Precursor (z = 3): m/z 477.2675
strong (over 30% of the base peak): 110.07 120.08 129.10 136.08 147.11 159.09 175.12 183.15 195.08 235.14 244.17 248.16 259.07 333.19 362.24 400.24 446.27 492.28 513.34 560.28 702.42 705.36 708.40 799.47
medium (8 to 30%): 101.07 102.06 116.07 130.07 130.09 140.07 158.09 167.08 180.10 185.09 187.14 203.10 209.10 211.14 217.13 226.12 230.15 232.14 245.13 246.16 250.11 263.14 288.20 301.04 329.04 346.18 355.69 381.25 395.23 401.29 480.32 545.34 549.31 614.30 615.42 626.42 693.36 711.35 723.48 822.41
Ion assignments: 101.07 (a1), 116.07 (y2-NH3++), 120.08 (immonium F), 129.10 (y1-H2O), 130.09 (y1-NH3), 147.11 (y1), 230.15 (y2-H2O), 248.16 (y2), 259.07 (b2-NH3), 346.18 (int. PFT), 355.69 (b6-H2O++), 395.23 (y3), 400.24 (y7++), 492.28 (y4), 614.30 (b5-NH3), 702.42 (y6), 711.35 (b6-NH3), 799.47 (y7)
Putative IDs:
* QM[Oxidation]LNKPPLPFTK (very strong)
Mods: oxidation on M2 | Chemical formula: C66H108N16O17S | Monoisotopic mass: 1428.7799 Da | Mass error: +0.5 ppm | Explained intensity: 33% | Cleavages seen: 6 of 11 | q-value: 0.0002 | Observed mass: 1428.781 Da

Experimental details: Digestion protease: trypsin. Fragmentation: HCD; instrument: Q Exactive HF.